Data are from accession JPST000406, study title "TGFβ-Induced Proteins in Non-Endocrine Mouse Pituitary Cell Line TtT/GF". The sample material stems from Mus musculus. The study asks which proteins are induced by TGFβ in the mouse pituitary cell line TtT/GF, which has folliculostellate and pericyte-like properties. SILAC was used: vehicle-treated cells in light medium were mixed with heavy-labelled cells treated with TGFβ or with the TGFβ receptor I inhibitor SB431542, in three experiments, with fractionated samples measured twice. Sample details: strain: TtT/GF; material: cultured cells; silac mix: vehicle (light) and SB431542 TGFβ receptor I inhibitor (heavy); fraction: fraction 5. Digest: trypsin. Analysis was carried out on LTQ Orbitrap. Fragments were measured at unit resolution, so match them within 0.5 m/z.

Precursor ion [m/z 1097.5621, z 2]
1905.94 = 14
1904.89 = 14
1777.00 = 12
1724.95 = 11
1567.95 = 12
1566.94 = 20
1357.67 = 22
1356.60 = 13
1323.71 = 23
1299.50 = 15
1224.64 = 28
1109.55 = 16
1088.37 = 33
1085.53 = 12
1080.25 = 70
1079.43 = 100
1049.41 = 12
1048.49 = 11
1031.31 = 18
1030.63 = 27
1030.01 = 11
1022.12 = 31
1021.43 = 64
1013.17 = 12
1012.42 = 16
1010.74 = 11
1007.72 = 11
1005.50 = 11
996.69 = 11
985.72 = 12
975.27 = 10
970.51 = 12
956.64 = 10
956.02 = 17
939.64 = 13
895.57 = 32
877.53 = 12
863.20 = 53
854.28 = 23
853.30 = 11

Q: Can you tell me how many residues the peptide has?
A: 20 residues long.

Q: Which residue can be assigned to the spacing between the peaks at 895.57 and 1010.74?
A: The distance between the peaks is 115.17, which fits the residue mass of aspartate (D), 115.03.

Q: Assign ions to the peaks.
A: 1021.43 [b19^2]; 863.20 [y15^2]; 1088.37 [precursor-H2O^2]; 895.57 [y7]; 1224.64 [y10]; 1323.71 [y11]; 1566.94 [y13]; 956.02 [y17^2]; 1109.55 [y9]; 1299.50 [b13]; 1904.89 [b18]; 1905.94 [b18 13C]; 1777.00 [b17]; 1085.53 [b11]; 970.51 [b10]; 877.53 [y7-H2O]; 1567.95 [y13 13C]; 1005.50 [y18^2]; 1724.95 [y15]; 1010.74 [y8]; 996.69 [y18-H2O^2]; 853.30 [b9-H2O]

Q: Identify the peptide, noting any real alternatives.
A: SPVADSAGWVDVDK(+6.02)ETLQHK(+6.02) - firm, 99%

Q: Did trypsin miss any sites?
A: Missed cleavages: none.

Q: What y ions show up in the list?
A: y7, y8, y9, y10, y11, y13, y15, y17 and y18.